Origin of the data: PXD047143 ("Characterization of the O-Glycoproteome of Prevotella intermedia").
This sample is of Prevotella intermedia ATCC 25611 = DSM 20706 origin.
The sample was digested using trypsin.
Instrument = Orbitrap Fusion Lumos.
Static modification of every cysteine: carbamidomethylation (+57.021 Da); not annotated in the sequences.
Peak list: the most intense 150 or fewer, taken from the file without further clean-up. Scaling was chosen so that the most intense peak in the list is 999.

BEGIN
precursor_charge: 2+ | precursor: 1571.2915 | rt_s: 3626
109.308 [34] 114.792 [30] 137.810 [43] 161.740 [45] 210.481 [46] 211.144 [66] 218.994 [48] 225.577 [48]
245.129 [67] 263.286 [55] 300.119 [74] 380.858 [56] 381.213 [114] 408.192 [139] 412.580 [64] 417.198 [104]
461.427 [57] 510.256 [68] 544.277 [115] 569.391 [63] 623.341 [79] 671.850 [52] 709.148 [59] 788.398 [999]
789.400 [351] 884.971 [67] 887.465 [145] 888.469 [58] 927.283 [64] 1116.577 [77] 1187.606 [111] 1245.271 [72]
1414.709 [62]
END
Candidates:
  TLSDLPDSPLLCINSTNIATQVPFYFSK: 0.90
Calculated mass: 3140.5740 Da | Mass error: -1.8 ppm | Explained intensity: 73% | Bonds covered: 7 of 27 | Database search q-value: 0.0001 | Neutral mass: 3140.568 Da
Interpreted peaks:
- y3, 381.21
- y4, 544.28
- y6, 788.40
- y7, 887.47
- y9, 1116.58
- y10, 1187.61
- b4, 417.20
- internal-LP, 211.14
- internal-PF, 245.13
- internal-PDS, 300.12
- internal-PFY, 408.19
- internal-PDSPL, 510.26
- internal-PDSPLL, 623.34
- y6 M+1, 789.40
- y7 M+1, 888.47